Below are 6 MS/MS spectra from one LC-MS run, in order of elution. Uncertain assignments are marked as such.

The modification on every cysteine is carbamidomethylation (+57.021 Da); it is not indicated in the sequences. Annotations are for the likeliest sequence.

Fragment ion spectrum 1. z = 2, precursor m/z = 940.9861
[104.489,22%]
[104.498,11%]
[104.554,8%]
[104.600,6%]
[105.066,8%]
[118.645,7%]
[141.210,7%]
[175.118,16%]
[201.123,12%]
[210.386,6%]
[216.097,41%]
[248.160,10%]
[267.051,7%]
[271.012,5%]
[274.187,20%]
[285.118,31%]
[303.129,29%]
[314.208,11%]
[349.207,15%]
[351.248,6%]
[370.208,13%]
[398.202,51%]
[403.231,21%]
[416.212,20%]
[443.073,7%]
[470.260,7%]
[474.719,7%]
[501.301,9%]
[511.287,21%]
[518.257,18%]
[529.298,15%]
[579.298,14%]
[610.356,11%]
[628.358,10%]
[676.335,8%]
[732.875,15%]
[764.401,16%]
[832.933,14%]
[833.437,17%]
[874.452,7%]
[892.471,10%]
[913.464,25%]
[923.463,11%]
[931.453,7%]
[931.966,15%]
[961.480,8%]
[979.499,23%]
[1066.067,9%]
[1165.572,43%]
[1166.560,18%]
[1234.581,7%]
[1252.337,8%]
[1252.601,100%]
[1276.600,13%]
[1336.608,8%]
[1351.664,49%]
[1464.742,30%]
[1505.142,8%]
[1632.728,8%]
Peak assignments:
248.160,y2 +TK
349.207,y3 +T
579.298,y5 +TE
764.401,y7 +GK
892.471,y9 +GA
979.499,y10 +S
1165.572,y12 +GE
1252.601,y13 +S
1351.664,y14 +V
676.335,y14++
1464.742,y15 +L
732.875,y15++
832.933,y17++ +SI
216.097,b2 +SQ
303.129,b3 +S
416.212,b4 +I
529.298,b5 +L
628.358,b6 +V
874.452,y9-H2O
961.480,y10-H2O
1234.581,y13-H2O
285.118,b3-H2O
398.202,b4-H2O
511.287,b5-H2O
610.356,b6-H2O
501.301,a5
931.966,prec-NH3++
201.123,SI internal
314.208,SIL internal
833.437,y17++ M+1
What it could be:
- SQSILVSGESGAGKTETTK selected as M+1 (firm, 99%)

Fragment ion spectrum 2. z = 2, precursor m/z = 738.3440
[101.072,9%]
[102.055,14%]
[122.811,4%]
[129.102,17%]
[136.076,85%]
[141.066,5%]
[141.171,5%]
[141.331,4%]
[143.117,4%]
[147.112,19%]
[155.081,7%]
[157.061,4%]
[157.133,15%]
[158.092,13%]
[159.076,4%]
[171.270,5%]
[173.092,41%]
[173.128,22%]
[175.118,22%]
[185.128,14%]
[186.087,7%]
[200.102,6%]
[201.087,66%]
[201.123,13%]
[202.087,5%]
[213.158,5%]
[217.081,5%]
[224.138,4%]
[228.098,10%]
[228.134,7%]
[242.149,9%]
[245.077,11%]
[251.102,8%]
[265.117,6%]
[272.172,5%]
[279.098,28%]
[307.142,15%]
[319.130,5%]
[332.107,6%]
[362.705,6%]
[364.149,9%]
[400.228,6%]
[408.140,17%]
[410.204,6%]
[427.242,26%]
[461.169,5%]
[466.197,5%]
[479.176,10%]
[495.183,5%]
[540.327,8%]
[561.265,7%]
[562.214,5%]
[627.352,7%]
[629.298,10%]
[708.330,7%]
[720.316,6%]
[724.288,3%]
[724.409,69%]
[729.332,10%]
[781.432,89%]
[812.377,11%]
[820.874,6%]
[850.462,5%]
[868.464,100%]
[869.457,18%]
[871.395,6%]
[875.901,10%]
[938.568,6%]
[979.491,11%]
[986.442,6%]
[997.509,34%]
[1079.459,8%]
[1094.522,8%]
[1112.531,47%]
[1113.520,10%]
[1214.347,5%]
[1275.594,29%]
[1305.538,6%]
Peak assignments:
175.118,y1 +R
427.242,y3 +VH(ox)
540.327,y4 +I
627.352,y5 +S
724.409,y6 +P
362.705,y6++
781.432,y7 +G
868.464,y8 +S
997.509,y9 +E
1112.531,y10 +D
1275.594,y11 +Y
201.087,b2 +AE
364.149,b3 +Y
479.176,b4 +D
158.092,y1-NH3
850.462,y8-H2O
979.491,y9-H2O
1094.522,y10-H2O
629.298,y11-H2O++
461.169,b4-H2O
173.092,a2
729.332,prec-H2O++
155.081,GP internal
173.128,SI-CO internal
201.123,SI internal
213.158,IV internal
217.081,ES internal
245.077,DE internal
251.102,YD-CO internal
279.098,YD internal
332.107,DES internal
408.140,EYD internal
102.055,imm(E)
136.076,imm(Y)
What it could be:
- AEYDESGPSIVH(ox)R (fair, 75%)
- something else (speculative, 25%)

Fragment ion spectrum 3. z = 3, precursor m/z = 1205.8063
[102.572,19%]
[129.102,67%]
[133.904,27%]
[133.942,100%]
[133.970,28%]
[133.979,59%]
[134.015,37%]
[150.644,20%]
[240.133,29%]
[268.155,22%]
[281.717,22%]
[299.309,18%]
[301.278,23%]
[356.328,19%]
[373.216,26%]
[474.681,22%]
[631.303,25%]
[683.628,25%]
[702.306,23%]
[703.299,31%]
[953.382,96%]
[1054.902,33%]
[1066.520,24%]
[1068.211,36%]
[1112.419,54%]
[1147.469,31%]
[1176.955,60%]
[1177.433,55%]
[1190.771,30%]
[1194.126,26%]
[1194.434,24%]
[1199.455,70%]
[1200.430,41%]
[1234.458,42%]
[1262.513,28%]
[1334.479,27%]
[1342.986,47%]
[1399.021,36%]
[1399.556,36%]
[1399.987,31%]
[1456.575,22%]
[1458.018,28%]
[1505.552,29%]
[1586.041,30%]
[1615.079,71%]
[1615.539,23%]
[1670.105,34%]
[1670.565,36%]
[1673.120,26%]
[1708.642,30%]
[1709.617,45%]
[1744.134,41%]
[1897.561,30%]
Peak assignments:
373.216,y3 +TPR
631.303,y5 +EE
1147.469,y9
1262.513,y10 +D
1708.642,y14
1054.902,y17++ +RED
1112.419,y18++ +D
1176.955,y19++ +E
1234.458,y20++ +D
1399.021,y23++ +ISE
1456.575,y24++ +D
702.306,b7
953.382,b17++
1505.552,y12-NH3
1670.105,y29-NH3++
240.133,b2-H2O
1199.455,prec-NH3+++
What it could be:
- KEQGGSDDISEDEDREDGEMEDEEEEEETPR selected as M+2 (good, 90%)

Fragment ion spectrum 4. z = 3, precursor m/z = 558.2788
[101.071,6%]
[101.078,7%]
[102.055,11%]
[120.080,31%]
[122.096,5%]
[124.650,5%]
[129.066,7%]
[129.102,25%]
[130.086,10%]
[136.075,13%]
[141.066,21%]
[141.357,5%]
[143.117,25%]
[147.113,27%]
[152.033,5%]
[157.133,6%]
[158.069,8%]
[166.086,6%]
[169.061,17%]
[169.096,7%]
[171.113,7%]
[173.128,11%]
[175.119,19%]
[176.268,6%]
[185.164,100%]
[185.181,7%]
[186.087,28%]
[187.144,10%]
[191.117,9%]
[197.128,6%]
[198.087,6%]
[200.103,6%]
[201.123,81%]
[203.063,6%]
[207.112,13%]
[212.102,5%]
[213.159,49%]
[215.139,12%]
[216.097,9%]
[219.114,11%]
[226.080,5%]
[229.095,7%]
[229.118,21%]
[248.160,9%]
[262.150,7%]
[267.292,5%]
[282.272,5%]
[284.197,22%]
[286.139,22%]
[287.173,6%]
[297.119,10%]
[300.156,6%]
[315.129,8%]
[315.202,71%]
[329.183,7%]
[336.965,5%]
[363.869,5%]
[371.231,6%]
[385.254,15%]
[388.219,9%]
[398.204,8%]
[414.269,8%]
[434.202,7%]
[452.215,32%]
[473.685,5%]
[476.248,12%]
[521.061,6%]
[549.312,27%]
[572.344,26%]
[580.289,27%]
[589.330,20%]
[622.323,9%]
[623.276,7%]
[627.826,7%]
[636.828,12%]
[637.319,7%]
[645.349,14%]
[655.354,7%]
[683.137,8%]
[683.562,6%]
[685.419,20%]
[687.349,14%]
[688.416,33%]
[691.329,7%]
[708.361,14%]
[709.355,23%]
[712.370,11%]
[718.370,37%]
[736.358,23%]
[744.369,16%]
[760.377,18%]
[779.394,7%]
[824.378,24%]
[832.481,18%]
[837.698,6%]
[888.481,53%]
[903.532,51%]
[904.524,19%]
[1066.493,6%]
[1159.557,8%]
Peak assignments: -
What it could be: unidentified

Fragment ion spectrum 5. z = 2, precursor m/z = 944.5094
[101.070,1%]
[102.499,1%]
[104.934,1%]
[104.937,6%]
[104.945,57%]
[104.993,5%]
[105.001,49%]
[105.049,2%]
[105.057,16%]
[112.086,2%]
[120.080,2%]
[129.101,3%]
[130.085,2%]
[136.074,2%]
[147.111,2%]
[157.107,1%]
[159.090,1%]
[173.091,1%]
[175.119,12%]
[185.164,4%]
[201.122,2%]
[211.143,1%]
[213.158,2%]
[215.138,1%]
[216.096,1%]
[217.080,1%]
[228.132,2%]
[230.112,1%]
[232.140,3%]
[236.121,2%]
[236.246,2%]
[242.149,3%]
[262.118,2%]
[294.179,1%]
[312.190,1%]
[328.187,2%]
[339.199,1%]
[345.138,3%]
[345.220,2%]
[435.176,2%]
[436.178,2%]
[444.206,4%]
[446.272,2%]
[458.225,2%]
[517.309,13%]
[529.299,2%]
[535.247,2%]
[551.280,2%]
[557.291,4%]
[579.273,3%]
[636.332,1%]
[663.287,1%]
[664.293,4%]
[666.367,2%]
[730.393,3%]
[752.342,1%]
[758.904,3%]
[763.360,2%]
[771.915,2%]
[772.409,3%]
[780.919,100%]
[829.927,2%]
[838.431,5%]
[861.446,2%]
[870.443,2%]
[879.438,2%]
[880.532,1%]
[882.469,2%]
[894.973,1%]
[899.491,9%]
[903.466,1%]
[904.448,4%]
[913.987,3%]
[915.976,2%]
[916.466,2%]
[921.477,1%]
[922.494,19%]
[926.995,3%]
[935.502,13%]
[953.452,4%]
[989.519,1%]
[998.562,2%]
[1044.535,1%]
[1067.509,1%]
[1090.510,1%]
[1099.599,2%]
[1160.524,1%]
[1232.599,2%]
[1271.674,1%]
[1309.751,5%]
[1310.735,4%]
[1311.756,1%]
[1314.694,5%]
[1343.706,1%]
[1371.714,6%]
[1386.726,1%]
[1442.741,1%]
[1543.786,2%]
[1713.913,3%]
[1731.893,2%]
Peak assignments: -
What it could be: unidentified

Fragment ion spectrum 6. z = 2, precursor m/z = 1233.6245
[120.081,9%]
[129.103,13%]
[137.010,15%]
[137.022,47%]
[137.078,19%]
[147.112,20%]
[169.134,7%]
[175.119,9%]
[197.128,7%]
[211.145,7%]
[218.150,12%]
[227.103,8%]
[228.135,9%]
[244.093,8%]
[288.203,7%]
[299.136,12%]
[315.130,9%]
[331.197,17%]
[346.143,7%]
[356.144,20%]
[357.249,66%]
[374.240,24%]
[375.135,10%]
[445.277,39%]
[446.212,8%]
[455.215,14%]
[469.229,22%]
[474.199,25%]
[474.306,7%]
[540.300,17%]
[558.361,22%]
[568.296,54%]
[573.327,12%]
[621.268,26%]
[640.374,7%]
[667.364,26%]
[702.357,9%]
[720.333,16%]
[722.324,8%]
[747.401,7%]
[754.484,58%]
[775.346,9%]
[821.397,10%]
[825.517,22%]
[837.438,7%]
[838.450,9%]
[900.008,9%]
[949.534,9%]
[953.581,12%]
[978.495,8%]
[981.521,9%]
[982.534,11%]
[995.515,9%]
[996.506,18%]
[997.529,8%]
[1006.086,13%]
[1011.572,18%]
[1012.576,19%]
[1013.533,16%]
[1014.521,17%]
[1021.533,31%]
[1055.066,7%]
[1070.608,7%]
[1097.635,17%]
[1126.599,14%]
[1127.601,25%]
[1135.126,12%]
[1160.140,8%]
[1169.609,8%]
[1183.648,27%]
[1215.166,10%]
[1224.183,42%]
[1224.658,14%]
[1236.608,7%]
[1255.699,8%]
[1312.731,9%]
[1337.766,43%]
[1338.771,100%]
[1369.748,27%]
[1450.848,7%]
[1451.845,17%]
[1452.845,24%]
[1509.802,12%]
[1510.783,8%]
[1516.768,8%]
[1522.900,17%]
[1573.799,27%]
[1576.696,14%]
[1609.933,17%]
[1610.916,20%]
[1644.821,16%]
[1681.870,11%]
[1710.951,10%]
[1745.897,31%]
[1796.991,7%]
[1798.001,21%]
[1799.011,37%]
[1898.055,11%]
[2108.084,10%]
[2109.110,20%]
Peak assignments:
147.112,y1 +K
218.150,y2 +A
374.240,y4 +GV
445.277,y5 +A
558.361,y6 +I
754.484,y8 +PV
825.517,y9 +A
953.581,y11 +GA
1097.635,y13 +GS
1255.699,y15 +GT
1312.731,y16 +G
1369.748,y17 +G
1516.768,y18 +M(ox)
1573.799,y19 +G
1644.821,y20 +A
1745.897,y21 +T
996.506,y23++ +FV
244.093,b3 +GAD
375.135,b4 +M
474.199,b5 +V
621.268,b6 +F
720.333,b7 +V
821.397,b8 +T
129.103,y1-H2O
1509.802,y19-CH4SO
1576.696,b19-CH4SO
228.135,AGV internal
346.143,DMV internal
120.081,imm(F)
What it could be:
- GADMVFVTAGM(ox)GGGTGSGAAPVIAGVAK selected as M+1 (good, 90%)

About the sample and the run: Biological source: Marchantia polymorpha. Conditions of this sample: run type: fraction series; material: thallus with rhizoids; pooled conditions: Tak-1, Tak-2, Mpfer-1, Mpmri-1; extract: strong cation exchange fractionation; fraction: SCX fraction 5. The protein sample was treated with trypsin for digestion. Fragment spectra were generated by HCD and measured on Q Exactive Plus.